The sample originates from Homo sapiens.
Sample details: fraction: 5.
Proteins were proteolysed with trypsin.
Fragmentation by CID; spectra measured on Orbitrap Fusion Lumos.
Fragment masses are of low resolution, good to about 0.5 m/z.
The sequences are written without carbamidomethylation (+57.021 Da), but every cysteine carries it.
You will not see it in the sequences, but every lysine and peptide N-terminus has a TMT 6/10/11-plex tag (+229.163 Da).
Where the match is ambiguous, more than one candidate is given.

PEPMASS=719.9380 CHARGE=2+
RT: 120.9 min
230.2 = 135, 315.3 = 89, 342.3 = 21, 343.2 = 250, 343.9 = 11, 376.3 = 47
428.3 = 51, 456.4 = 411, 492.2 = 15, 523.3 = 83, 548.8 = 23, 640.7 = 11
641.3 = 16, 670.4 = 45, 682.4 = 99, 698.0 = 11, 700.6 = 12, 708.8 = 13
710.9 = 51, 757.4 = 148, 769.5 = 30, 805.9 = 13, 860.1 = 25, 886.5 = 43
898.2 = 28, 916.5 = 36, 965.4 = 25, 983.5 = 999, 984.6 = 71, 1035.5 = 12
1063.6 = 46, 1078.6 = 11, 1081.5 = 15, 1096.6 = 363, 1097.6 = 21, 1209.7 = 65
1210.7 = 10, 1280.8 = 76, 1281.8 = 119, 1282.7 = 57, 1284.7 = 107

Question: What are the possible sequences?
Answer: ILPESFFK (almost certain, 99%)

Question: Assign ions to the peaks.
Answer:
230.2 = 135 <?>, 315.3 = 89 <a1>, 342.3 = 21 <?>, 343.2 = 250 <b1>, 343.9 = 11 <?>, 376.3 = 47 <y1>
428.3 = 51 <a2>, 456.4 = 411 <b2>, 492.2 = 15 <?>, 523.3 = 83 <y2>, 548.8 = 23 <y7^2>, 640.7 = 11 <?>
641.3 = 16 <?>, 670.4 = 45 <y3>, 682.4 = 99 <b4>, 698.0 = 11 <?>, 700.6 = 12 <?>, 708.8 = 13 <?>
710.9 = 51 <prec-H2O^2>, 757.4 = 148 <y4>, 769.5 = 30 <b5>, 805.9 = 13 <?>, 860.1 = 25 <?>, 886.5 = 43 <y5>
898.2 = 28 <?>, 916.5 = 36 <b6>, 965.4 = 25 <y6-H2O>, 983.5 = 999 <y6>, 984.6 = 71 <y6 13C>, 1035.5 = 12 <?>
1063.6 = 46 <b7>, 1078.6 = 11 <y7-H2O>, 1081.5 = 15 <?>, 1096.6 = 363 <y7>, 1097.6 = 21 <y7 13C>, 1209.7 = 65 <?>
1210.7 = 10 <?>, 1280.8 = 76 <?>, 1281.8 = 119 <?>, 1282.7 = 57 <?>, 1284.7 = 107 <?>

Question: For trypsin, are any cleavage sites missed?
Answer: No missed cleavages.

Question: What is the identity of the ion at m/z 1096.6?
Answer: Peak m/z 1096.6 -> y7: the last 7 residues (LPESFFK), charge 1+.